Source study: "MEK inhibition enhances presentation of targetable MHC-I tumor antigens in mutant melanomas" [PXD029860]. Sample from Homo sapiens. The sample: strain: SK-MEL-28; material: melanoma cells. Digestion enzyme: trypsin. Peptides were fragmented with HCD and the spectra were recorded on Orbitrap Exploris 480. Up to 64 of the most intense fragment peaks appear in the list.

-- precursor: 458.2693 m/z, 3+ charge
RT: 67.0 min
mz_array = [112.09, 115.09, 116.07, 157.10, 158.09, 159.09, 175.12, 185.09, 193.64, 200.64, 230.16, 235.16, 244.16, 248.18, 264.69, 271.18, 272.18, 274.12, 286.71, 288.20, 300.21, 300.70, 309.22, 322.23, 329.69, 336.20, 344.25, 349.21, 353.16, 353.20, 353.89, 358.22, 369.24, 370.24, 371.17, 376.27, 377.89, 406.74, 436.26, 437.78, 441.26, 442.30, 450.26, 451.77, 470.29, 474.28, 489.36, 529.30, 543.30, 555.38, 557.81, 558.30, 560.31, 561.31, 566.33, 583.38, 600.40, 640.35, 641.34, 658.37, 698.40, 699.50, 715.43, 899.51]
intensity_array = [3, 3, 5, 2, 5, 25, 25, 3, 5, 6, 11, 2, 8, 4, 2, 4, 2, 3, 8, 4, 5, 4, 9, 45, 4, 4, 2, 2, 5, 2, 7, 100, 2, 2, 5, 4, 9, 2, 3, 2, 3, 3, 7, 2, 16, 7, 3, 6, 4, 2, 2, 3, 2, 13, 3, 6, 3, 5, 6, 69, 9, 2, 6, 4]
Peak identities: 358.22 -> b4²⁺; 658.37 -> y5; 175.12 -> y1; 159.09 -> immonium W; 470.29 -> b2-NH3; 561.31 -> y4; 698.40 -> b4-NH3; 244.16 -> b2²⁺; 450.26 -> b6²⁺; 474.28 -> y3; 583.38 -> b3-NH3; 715.43 -> b4; 641.34 -> y5-NH3; 353.16 -> int. PSW-H2O; 371.17 -> int. PSW; 158.09 -> y1-NH3; 640.35 -> y5-H2O; 193.64 -> b1²⁺; 543.30 -> b7²⁺; 300.70 -> b3²⁺; 329.69 -> y5²⁺; 271.18 -> y2-NH3; 899.51 -> b6; 288.20 -> y2; 112.09 -> immonium R-NH3; 600.40 -> b3; 185.09 -> int. PS; 274.12 -> int. SW; 441.26 -> b6-H2O²⁺; 406.74 -> b5²⁺; 349.21 -> b4-H2O²⁺; 235.16 -> b2-H2O²⁺; 157.10 -> int. PS-CO
Likeliest peptide: [TMT6plex]-RTLDPSWLR 0.99
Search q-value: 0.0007
Source protein: Mitochondrial potassium channel ATP-binding subunit (ABCB8, Q9NUT2)
Protein positions: 539-547
Measured neutral mass: 1371.786 Da
Cleavage: one end was not made by the enzyme
Residues the ladder does not order: none